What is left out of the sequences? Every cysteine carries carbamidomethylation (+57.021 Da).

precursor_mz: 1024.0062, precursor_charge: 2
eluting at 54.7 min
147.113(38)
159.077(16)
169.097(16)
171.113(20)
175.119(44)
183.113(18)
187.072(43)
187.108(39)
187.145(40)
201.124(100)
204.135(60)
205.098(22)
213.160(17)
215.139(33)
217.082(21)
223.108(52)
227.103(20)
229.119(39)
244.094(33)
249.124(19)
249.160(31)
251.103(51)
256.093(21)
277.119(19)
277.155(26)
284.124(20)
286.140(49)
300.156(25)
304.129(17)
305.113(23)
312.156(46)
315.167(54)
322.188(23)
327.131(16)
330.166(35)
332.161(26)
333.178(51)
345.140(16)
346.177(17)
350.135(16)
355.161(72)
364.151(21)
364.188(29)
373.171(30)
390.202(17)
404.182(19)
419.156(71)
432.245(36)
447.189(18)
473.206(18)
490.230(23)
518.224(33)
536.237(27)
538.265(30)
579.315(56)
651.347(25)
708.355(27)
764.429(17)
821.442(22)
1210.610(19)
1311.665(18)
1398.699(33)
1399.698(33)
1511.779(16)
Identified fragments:
147.11,y1
204.14,y2
333.18,y3
432.25,y4
579.32,y5
708.36,y6
821.44,y7
1210.61,y12
1311.67,y13
1398.70,y14
1511.78,y15
187.07,b2
286.14,b3
373.17,b4
536.24,b5
187.11,y2-NH3
315.17,y3-H2O
355.16,b4-H2O
518.22,b5-H2O
159.08,a2
346.18,internal SYI-H2O
364.19,internal SYI
390.20,internal FLE
1399.70,y14+i
Candidates, best first: {"ADVSYISTGGGAFLEFVEGK": "very high, 99%"}
PTMs: none
Chemical formula: C93H139N21O31
Calculated mass: 2045.9946 Da
Explained intensity: 42%
Bonds covered: 14 of 19
From protein: Phosphoglycerate kinase (pgk, A0ABD4QZ19)
Species: Vibrio anguillarum
Neutral mass: 2045.998 Da
Residues the ladder does not order: A1-D2, G9-F13

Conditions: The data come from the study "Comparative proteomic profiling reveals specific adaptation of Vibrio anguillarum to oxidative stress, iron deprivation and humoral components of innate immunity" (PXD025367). Material from Vibrio anguillarum was analysed. For digestion, trypsin was used. The instrument was Q Exactive, and the fragmentation method was HCD.